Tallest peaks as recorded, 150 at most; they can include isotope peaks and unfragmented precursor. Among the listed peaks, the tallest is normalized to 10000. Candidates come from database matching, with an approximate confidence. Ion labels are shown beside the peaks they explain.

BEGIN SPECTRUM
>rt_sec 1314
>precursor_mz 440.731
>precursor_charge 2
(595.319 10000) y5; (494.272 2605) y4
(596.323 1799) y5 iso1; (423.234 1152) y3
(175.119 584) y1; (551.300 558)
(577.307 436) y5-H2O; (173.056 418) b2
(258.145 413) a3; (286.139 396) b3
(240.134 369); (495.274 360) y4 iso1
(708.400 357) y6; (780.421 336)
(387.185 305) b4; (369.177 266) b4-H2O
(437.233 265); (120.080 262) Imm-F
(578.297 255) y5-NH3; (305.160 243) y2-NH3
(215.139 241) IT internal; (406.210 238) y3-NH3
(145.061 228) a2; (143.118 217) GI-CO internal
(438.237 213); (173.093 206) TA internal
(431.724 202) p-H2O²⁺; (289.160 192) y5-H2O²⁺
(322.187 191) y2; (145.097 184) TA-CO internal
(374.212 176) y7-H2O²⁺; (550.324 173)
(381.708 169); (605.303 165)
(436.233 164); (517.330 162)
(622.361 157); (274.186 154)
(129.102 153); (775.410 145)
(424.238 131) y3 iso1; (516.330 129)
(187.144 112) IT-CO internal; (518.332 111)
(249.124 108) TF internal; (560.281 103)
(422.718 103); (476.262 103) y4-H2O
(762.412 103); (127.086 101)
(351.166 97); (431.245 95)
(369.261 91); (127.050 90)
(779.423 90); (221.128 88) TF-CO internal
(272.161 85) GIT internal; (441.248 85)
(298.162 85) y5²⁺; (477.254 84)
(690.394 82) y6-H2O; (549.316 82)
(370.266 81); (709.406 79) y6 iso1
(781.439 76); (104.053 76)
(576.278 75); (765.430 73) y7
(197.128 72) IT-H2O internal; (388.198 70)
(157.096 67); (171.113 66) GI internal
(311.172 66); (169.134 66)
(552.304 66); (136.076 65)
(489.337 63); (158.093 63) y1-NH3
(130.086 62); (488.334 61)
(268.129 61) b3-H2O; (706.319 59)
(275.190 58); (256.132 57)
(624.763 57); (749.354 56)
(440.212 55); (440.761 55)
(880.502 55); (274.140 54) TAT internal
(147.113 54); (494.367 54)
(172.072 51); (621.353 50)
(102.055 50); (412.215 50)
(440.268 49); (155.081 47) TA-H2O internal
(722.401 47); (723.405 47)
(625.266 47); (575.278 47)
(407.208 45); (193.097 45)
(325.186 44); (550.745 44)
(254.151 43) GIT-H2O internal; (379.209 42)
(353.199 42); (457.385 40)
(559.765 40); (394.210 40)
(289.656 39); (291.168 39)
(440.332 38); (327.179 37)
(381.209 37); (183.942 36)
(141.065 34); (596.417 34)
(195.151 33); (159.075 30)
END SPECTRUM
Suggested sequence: DGITATFR (99%)
PTMs: none
Formula: C38H61N11O13
Theoretical neutral mass: 879.4450 Da
Backbone bonds with an ion: 7 of 7
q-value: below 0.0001
Source protein: Carbamoyl phosphate synthase large chain (carB, B2UPH5)
Taxon: Akkermansia muciniphila

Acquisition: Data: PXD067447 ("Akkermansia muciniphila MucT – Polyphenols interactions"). The specimen is from Akkermansia muciniphila ATCC BAA-835. Experimental condition: strain: MucT (ATCC BAA-835); material: cells; medium: basal medium; treatment: vehicle control; time: 21 h. Proteins were digested with trypsin. These are HCD spectra acquired on Orbitrap Exploris 480.